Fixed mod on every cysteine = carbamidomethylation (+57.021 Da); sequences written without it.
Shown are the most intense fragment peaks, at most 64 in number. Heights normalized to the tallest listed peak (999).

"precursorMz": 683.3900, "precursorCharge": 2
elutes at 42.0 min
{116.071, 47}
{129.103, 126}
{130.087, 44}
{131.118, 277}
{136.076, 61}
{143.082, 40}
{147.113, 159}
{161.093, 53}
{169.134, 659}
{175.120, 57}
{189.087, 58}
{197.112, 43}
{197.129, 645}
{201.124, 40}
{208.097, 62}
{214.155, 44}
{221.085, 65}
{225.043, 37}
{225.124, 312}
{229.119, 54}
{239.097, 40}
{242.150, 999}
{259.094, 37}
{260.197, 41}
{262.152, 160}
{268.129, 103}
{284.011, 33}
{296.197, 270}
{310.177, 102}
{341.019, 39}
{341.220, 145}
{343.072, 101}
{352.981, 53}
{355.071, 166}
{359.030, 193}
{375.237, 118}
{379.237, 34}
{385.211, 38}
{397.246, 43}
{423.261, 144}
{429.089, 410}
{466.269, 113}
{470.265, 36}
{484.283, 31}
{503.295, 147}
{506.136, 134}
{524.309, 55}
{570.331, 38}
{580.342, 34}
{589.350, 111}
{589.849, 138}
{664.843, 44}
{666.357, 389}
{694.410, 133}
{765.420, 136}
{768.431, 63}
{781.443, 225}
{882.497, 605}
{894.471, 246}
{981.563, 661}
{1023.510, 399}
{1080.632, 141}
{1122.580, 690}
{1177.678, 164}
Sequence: STPVVTSGLTYIK
Certainty: 0.99
Chemical formula: C62H104N14O20 | Mass error: +7.5 ppm | Share of listed intensity explained: 33% | Bonds covered: 10 of 12 | Source protein: Dual E2 ubiquitin-conjugating enzyme/E3 ubiquitin-protein ligase BIRC6 (BIRC6, Q9NR09) | Position in protein: 3254-3266 | Species: Homo sapiens | Measured neutral mass: 1364.765 Da
Assigned peaks: 129.103: y1-H2O, 130.087: y1-NH3, 136.076: imm Y, 147.113: y1, 161.093: a2, 189.087: b2, 260.197: y2, 268.129: b3-H2O, 296.197: int. PVV, 385.211: b4, 397.246: int. TPVV, 423.261: y3, 466.269: b5-H2O, 484.283: b5, 524.309: y4, 580.342: y11-H2O(2+), 589.350: y11(2+), 589.849: y11(2+)+i, 694.410: y6, 781.443: y7, 882.497: y8, 981.563: y9, 1080.632: y10, 1177.678: y11

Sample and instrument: Sample origin: Homo sapiens. Fragmented by HCD.